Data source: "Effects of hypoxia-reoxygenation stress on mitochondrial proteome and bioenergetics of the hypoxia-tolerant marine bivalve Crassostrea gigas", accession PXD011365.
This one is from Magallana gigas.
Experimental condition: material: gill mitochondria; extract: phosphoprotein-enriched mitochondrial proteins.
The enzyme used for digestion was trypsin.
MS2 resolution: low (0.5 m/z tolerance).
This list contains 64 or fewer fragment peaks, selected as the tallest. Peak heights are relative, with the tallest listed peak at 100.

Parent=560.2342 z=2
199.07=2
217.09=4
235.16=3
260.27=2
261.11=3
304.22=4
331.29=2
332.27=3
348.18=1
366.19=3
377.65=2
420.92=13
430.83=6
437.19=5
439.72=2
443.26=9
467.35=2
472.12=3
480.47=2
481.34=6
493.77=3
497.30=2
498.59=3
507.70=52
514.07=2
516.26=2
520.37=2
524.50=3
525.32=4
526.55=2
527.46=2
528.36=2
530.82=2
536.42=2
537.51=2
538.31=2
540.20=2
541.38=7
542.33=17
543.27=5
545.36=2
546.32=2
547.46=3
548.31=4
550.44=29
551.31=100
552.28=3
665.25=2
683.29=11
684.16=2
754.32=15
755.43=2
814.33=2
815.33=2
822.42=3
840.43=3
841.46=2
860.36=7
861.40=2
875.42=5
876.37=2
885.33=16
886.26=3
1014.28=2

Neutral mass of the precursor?
Evaluating 2 × (m/z − 1.00728) gives 1118.454 Da.

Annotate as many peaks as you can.
235.16 y2; 366.19 y3; 437.19 y4; 683.29 b6; 754.32 b7; 885.33 b8; 443.26 b8^2; 507.70 b9^2; 217.09 y2-H2O; 551.31 p-H2O^2; 684.16 b6 isotope; 755.43 b7 isotope; 886.26 b8 isotope

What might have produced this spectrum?
1. HTEESVAMES (99%)

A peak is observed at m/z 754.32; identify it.
m/z 754.32 corresponds to b7, i.e. the first 7 residues (HTEESVA), charge 1+.

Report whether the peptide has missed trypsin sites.
No.